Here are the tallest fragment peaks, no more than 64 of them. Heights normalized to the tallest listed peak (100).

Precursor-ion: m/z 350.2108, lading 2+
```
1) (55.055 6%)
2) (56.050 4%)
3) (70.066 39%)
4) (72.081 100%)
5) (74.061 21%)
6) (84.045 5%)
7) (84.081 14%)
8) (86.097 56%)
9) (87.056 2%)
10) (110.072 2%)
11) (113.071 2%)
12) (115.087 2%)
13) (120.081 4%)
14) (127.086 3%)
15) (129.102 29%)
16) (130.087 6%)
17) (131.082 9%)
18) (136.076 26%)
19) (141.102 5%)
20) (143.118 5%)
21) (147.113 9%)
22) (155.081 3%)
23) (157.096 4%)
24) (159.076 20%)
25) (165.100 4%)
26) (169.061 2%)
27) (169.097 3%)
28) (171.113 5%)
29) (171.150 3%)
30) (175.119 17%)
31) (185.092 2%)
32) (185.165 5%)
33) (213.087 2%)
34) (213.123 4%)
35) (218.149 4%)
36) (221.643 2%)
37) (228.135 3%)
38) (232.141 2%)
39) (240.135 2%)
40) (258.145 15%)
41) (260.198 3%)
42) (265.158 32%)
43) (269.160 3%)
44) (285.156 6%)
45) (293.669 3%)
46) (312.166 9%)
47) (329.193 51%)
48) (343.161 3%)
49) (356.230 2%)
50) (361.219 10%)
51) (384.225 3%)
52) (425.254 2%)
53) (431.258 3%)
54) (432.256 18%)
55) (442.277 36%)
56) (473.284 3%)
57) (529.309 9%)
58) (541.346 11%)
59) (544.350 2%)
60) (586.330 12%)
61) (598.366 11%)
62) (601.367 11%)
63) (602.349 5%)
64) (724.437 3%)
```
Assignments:
ion	m/z
y1 +R	175.119
y2 +G	232.141
y3 +P	329.193
y4 +L	442.277
y4++	221.643
y5 +V	541.346
y6 +G	598.366
b2 +TG	159.076
b3 +V	258.145
y3-NH3	312.166
y4-NH3	425.254
b3-H2O	240.135
a1	74.061
a2	131.082
internal PG-CO	127.086
internal GV-CO	129.102
internal PG	155.081
internal GV	157.096
P immonium	70.066
V immonium	72.081
L/I immonium	86.097
Top candidate: TGVLPGR, probability 0.99
PTMs: none
Molecular formula: C30H54N10O9
Calculated monoisotopic mass: 698.4075 Da
Precursor mass error: -0.7 ppm
Share of listed intensity explained: 63%
Bonds covered: 6 of 6
Source protein: Uncharacterized protein (PBR_0147, D8DXW2)

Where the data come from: Sample organism: Segatella baroniae B14. Experimental condition: strain: B14; material: cells; medium: M2-B. Digest: trypsin. These are HCD spectra acquired on Q Exactive HF.